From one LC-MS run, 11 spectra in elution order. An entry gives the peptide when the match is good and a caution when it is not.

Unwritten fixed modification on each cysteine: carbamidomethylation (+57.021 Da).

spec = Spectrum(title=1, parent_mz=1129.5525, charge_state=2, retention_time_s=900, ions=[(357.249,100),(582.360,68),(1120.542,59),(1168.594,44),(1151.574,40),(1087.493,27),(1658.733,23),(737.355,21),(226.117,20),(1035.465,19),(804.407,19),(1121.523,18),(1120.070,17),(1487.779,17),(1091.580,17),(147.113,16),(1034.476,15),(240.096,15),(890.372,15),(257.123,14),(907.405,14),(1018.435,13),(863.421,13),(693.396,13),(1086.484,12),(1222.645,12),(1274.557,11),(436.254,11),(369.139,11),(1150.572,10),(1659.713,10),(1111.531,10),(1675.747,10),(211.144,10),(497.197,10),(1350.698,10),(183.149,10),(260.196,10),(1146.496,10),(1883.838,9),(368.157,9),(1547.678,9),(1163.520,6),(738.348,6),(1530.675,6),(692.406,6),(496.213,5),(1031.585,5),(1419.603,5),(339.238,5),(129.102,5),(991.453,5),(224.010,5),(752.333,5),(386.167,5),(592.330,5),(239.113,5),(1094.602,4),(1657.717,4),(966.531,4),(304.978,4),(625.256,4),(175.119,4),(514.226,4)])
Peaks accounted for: y1 +K (147.113), y2 +L (260.196), y3 +P (357.249), y5 +PQ (582.360), y8 +QQQ (966.531), y9 +Q (1094.602), y10 +Q (1222.645), y11 +Q (1350.698), y12 +H (1487.779), b2 +QQ (257.123), b3 +E (386.167), b4 +Q (514.226), b7 +QQH (907.405), b8 +Q (1035.465), b9 +Q (1163.520), b12 +QQQ (1547.678), b13 +Q (1675.747), y1-H2O (129.102), y3-H2O (339.238), y6-NH3 (693.396), b2-H2O (239.113), b2-NH3 (240.096), b3-H2O (368.157), b3-NH3 (369.139), b4-H2O (496.213), b4-NH3 (497.197), b5-NH3 (625.256), b6-H2O (752.333), b7-NH3 (890.372), b8-NH3 (1018.435), b9-NH3 (1146.496), b10-NH3 (1274.557), b12-NH3 (1530.675), b13-H2O (1657.717), b13-NH3 (1658.733), b15-NH3 (1883.838), precursor-H2O++ (1120.070), precursor-NH3++ (1120.542), int(PL-CO) (183.149), int(PL) (211.144), int(QP) (226.117), int(PQPL) (436.254)
Call: QQEQQQHQQQQQQPQPLK as its M+1 isotope
ID confidence: 99%
Chemical formula: C93H149N33O33 | Calculated monoisotopic mass: 2256.0996 Da

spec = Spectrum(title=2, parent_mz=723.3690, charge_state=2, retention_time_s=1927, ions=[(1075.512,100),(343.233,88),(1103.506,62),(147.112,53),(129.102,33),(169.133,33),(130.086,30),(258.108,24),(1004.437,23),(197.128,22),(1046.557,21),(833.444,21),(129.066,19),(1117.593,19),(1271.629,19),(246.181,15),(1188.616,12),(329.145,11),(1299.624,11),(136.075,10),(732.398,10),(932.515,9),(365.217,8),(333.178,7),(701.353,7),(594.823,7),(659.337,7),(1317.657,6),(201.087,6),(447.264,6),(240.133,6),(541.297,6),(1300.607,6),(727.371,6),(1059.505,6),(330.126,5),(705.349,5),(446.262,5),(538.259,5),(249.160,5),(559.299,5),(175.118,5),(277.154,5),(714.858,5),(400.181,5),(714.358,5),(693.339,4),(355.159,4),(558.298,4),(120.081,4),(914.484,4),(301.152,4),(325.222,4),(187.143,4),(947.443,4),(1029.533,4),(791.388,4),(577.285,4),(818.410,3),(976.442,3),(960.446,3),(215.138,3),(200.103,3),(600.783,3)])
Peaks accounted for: none
Call: no confident match

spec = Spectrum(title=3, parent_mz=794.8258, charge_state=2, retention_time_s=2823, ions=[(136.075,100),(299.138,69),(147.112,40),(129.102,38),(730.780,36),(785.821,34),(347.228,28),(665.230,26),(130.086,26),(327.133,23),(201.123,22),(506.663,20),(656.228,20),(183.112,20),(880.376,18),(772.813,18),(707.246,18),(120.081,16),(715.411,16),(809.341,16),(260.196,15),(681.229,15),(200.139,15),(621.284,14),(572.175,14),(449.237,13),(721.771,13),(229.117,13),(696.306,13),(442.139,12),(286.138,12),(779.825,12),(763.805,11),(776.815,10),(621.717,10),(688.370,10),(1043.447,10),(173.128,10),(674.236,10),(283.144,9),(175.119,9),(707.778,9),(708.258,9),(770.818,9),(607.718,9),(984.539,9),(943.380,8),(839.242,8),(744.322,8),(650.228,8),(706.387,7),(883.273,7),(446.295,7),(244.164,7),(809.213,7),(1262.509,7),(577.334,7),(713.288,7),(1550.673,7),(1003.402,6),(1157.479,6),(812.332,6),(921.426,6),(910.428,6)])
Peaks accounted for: y1 +K (147.112), y2 +L (260.196), y3 +S (347.228), y4 +V (446.295), y5 +M (577.334), y6 +E (706.387), y9 +SGD[Cation:Ca] (1003.402), y12 +TSA (1262.509), y13++ +Y (713.288), b2 +YY (327.133), b8 (883.273), y1-H2O (129.102), y1-NH3 (130.086), y6-H2O (688.370), a2 (299.138), precursor-H2O++ (785.821), Y immonium (136.075)
Call: YYTSASGDEMVSLK, carrying a calcium ion in place of two protons (+37.947 Da) at an undetermined site
ID confidence: 90%

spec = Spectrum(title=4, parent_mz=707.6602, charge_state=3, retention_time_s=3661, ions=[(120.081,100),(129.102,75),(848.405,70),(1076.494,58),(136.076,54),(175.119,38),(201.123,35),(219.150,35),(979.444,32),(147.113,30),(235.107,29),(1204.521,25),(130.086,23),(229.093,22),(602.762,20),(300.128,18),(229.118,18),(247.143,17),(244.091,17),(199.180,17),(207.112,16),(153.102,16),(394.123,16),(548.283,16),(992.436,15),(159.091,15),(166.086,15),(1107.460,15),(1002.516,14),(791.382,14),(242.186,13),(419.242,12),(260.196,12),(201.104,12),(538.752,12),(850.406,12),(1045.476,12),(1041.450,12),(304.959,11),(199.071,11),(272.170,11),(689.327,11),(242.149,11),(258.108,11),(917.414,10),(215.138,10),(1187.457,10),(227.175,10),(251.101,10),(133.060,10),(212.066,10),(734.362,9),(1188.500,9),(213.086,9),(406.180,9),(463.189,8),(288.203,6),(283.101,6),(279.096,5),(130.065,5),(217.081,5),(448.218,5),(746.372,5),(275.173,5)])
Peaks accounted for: y1 +R (175.119), y2 +I (288.203), y3 +M (419.242), y4 +E (548.283), y5 +W (734.362), y6 +G (791.382), y7 +G (848.405), y8 +M (979.444), y9 +P (1076.494), y9++ (538.752), b2 +LK (242.186), b8 (917.414), b9 +Q (1045.476), W immonium (159.091)
Call: LKN[Deamidated]TSEQDQPMGGWEMIR
ID confidence: 85%
Chemical formula: C89H141N25O31S2 | Calculated monoisotopic mass: 2119.9667 Da

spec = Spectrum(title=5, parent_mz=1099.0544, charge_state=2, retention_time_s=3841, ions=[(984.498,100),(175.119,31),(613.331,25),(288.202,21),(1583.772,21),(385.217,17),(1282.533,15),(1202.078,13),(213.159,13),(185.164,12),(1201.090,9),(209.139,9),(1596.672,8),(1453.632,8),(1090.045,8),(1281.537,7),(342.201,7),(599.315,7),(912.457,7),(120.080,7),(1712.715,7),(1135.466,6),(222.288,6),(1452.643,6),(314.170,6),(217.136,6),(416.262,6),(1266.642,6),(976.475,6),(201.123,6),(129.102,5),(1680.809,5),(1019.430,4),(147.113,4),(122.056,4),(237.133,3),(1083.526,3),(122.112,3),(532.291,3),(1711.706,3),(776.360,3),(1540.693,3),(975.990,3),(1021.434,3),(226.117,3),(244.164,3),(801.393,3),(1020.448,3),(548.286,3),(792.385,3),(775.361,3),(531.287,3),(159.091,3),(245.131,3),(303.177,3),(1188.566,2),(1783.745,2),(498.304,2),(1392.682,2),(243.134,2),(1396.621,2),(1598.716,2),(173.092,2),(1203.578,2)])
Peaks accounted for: y1 +R (175.119), y2 +I (288.202), y8 (912.457), y10 +FE (1188.566), y14 (1583.772), y14++ (792.385), y17++ +LRD (984.498), b3 +LDL (342.201), b4 +R (498.304), b5 +D (613.331), y5-H2O (599.315), y15-H2O (1680.809), y17-NH3++ (975.990), b11-H2O (1266.642), a2 (201.123), precursor-NH3++ (1090.045), int(EI) (243.134), int(DLR) (385.217), F immonium (120.080)
Call: LDLRDPNALFETHGAEEIR as its M+1 isotope
ID confidence: 90%
Chemical formula: C95H150N28O32 | Calculated monoisotopic mass: 2195.0971 Da

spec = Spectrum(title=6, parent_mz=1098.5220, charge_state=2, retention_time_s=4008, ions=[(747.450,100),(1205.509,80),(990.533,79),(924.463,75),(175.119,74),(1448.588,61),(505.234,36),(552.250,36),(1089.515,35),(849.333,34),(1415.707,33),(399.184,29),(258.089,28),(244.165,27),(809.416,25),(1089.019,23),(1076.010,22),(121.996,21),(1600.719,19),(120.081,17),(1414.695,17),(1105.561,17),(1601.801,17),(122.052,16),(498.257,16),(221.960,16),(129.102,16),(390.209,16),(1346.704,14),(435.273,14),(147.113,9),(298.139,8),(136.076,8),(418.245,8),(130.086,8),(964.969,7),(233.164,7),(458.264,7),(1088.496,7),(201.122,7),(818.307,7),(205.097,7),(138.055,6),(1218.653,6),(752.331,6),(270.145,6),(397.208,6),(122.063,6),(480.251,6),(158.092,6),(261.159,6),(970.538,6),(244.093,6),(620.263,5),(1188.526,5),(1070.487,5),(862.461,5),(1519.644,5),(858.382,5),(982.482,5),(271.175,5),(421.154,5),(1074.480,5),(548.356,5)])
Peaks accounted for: y1 +R (175.119), y3 +FI (435.273), y4 +I (548.356), y6 +AQ (747.450), y8 +QD (990.533), y9 +D (1105.561), y10 +I (1218.653), y11 +Q (1346.704), y13++ +RD (809.416), y15++ +TE (924.463), b7 (849.333), b10 +QID (1205.509), b12 +QD (1448.588), b13 +A (1519.644), y1-NH3 (158.092), y2-NH3 (271.175), y3-NH3 (418.245), a2 (205.097), precursor-H2O++ (1089.019), precursor-NH3++ (1089.515), int(IF-CO) (233.164), int(DQ) (244.093), int(IF) (261.159), F immonium (120.081)
Call: MTDTERDQIDQDAQIFIR as its M+1 isotope
ID confidence: 99%
Chemical formula: C91H147N27O34S | Calculated monoisotopic mass: 2194.0324 Da

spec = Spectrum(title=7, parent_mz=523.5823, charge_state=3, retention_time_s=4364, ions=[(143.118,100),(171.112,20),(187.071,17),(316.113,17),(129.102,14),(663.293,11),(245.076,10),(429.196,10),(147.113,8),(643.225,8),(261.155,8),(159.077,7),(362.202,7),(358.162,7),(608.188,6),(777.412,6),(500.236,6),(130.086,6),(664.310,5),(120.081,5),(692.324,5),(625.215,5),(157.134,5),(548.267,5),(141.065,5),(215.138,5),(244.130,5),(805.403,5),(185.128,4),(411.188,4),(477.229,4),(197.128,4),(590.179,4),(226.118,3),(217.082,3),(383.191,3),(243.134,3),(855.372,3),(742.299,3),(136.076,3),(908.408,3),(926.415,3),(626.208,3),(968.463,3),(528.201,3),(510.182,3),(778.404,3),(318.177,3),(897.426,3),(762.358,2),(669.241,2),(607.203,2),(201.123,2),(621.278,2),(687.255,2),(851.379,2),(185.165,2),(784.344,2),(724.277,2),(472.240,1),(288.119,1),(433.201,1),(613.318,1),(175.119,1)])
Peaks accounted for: y1 +K (147.113), y2 +N (261.155), y3 +T (362.202), y4 +D (477.229), y5 +A (548.267), y6 +D (663.293), y7 +V (762.358), b2 +GL (171.112), y1-H2O (129.102), y1-NH3 (130.086), y2-NH3 (244.130), a2 (143.118), int(LA-CO) (157.134), int(DA-CO) (159.077), int(LA) (185.128), int(DA) (187.071), int(EL-CO) (215.138), int(DT) (217.082), int(EL) (243.134), int(ADT) (288.119)
Call: GLADELALVDADTNK, carrying an aluminium ion in place of three protons (+23.958 Da) at an undetermined site
ID confidence: 90%

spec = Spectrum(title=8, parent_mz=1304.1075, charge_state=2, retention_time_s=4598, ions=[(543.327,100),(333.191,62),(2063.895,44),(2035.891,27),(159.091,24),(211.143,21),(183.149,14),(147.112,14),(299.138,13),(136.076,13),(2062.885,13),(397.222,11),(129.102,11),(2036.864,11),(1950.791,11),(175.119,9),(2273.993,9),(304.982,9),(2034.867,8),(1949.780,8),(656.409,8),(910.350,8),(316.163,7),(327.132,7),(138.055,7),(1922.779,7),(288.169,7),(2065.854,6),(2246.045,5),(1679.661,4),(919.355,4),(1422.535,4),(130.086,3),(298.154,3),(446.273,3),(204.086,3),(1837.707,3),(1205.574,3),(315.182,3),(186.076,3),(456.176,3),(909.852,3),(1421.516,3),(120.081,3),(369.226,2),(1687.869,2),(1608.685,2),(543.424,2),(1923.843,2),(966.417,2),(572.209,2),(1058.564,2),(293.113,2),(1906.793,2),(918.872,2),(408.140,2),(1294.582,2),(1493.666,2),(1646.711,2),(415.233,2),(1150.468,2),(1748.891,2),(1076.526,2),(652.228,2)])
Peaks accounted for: y1 +K (147.112), y2 +W (333.191), y3 +L (446.273), y4 +P (543.327), y5 +L (656.409), b2 +YY (327.132), b3 +E (456.176), b15++ (918.872), b16 +L (1949.780), b17 +L (2062.885), y1-H2O (129.102), y1-NH3 (130.086), y2-H2O (315.182), y2-NH3 (316.163), b15-H2O++ (909.852), b15-NH3++ (910.350), a2 (299.138), precursor-NH3++ (1294.582), int(LP-CO) (183.149), int(LP) (211.143), int(YE) (293.113), int(PLW) (397.222), int(YED) (408.140), Y immonium (136.076), W immonium (159.091), b16 M+1 (1950.791), b17 M+1 (2063.895)
Call: YYEDTADEYRDQEGTLLPLWK as its M+2 isotope
ID confidence: 60%
Alternative assignments: YYEDTADEYRDQ[Deamidated]EGTLLPLWK as its M+1 isotope [25%]
The 1 Da shift has two readings: isotope or deamidation.

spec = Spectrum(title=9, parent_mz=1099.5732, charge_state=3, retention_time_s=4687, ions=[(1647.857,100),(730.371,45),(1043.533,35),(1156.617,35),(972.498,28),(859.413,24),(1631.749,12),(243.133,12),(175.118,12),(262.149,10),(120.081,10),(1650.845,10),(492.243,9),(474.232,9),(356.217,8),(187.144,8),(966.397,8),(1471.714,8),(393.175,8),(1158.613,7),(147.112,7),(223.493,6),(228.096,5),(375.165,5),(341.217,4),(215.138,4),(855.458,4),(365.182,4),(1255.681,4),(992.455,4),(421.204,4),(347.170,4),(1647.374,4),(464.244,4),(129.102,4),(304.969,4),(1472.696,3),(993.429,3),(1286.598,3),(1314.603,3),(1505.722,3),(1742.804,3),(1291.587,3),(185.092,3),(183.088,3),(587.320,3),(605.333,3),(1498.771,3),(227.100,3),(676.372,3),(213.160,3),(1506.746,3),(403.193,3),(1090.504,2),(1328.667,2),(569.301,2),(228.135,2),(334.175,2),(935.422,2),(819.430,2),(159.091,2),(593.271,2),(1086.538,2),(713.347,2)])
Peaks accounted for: y1 +R (175.118), y2 +S (262.149), y6 (730.371), y7 +E (859.413), y8 +L (972.498), y9 +A (1043.533), y10 +L (1156.617), y11 +V (1255.681), y6-NH3 (713.347), y7-H2O++ (421.204), precursor++ (1647.857), int(VL) (213.160), int(LE-CO) (215.138), int(EP) (227.100), int(LE) (243.133), int(SFV) (334.175), int(ASSF) (393.175), F immonium (120.081)
Call: VTAEVVLVHPGGGSTSRASSFVLALEPELESR as its M+2 isotope
ID confidence: 90%
Chemical formula: C144H236N40O48 | Calculated monoisotopic mass: 3293.7256 Da

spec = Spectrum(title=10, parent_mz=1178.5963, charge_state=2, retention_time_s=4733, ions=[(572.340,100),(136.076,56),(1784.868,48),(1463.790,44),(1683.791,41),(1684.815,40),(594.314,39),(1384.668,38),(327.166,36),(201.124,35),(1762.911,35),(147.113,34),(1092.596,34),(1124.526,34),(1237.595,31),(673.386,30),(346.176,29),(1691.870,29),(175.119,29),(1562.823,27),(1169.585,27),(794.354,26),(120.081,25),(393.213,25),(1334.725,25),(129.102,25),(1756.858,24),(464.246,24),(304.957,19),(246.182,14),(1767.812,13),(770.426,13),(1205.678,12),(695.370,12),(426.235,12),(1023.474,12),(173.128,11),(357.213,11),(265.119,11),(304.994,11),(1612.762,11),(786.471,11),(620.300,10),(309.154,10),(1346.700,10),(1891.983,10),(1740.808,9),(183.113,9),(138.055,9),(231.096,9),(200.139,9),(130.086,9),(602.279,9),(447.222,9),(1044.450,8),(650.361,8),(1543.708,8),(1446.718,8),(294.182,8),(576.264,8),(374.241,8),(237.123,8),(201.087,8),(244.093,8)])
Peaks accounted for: none
Call: none found

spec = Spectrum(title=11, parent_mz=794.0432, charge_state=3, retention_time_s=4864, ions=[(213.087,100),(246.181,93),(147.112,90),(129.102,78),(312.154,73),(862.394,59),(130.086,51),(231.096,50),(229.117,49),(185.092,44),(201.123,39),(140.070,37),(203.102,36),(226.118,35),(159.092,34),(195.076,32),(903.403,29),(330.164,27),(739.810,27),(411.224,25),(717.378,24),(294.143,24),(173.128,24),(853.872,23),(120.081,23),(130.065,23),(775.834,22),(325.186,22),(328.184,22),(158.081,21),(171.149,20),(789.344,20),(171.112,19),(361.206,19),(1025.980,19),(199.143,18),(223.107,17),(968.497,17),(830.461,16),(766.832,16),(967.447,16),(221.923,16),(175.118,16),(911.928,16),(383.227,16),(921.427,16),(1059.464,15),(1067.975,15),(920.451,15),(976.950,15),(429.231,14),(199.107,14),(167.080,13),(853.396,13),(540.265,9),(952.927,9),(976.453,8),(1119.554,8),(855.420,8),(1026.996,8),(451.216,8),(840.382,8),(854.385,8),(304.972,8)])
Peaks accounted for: y1 +K (147.112), y2 +V (246.181), y3 +D (361.206), y7 (717.378), y8 +I (830.461), y15++ (862.394), y16++ +V (911.928), y17++ +E (976.453), y18++ +V (1025.980), b2 +ET (231.096), b3 +V (330.164), b4 +V (429.231), y1-H2O (129.102), y1-NH3 (130.086), y15-H2O++ (853.396), y15-NH3++ (853.872), y16-NH3++ (903.403), y17-H2O++ (967.447), b2-H2O (213.087), b3-H2O (312.154), b4-H2O (411.224), b5-H2O (540.265), a2 (203.102), int(IG) (171.112), int(VV-CO) (171.149), int(TV-CO) (173.128), int(VV) (199.143), int(TV) (201.123), int(PQ) (226.118), int(VE) (229.117), int(VPQ) (325.186), int(VVE) (328.184), W immonium (159.092), y17++ M+1 (976.950)
Call: ETVVEVPQVTWEDIGGLEDVK and a calcium ion in place of two protons (+37.947 Da), position not fixed by the fragments
ID confidence: 90%

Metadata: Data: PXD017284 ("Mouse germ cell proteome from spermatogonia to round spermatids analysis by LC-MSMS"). Sample source (organism): Mus musculus. Proteomic profiling of mouse male germ cells isolated at nine sub-stages of spermatogenesis, from spermatogonia through meiosis to round spermatids. Each sample's peptides were split into five high-pH fractions and each fraction was analysed three times. The sample: material: male germ cells; time: round spermatids; fraction: fraction 1. The digestion used trypsin. Data were collected with HCD fragmentation on Q Exactive HF.